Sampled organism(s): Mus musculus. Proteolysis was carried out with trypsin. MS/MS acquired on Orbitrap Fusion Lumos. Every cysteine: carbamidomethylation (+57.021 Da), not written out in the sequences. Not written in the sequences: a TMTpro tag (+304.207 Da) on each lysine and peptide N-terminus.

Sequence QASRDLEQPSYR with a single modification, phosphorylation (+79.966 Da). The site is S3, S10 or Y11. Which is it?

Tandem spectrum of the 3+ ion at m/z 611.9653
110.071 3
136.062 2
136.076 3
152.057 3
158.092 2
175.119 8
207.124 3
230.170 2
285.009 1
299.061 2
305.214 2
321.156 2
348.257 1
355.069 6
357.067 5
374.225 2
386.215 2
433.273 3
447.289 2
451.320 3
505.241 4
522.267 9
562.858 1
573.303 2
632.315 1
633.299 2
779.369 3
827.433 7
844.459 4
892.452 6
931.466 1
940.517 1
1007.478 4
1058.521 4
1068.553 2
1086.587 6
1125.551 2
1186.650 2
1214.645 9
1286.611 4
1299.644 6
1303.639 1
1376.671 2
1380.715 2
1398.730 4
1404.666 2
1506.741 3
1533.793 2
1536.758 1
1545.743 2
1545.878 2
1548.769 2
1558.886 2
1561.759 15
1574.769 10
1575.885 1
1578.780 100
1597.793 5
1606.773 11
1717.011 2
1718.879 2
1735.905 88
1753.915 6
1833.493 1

The modification is located at S3, i.e. QAS(+79.97)RDLEQPSYR. When tested against y4 at 522.267, y7 at 892.452 and y8 at 1007.478, the placement at S3 holds and the placement at S10 does not. Ion evidence (y4 at 522.267, y7 at 892.452 and y8 at 1007.478) fits S3, not Y11.

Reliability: very strong
What each peak is:
- y1, 175.119
- y4, 522.267
- y6, 779.369
- y7, 892.452
- y8, 1007.478
- b1, 433.273
- y1-NH3, 158.092
- y2-NH3, 321.156
- y4-NH3, 505.241
- y5-H2O, 632.315
- y5-NH3, 633.299
- y11-H3PO4, 1303.639
- b5-H3PO4, 844.459
- b7-H3PO4, 1086.587
- b8-H3PO4, 1214.645
- b10-H3PO4, 1398.730
- immonium Y, 136.076
- intact tag, 305.214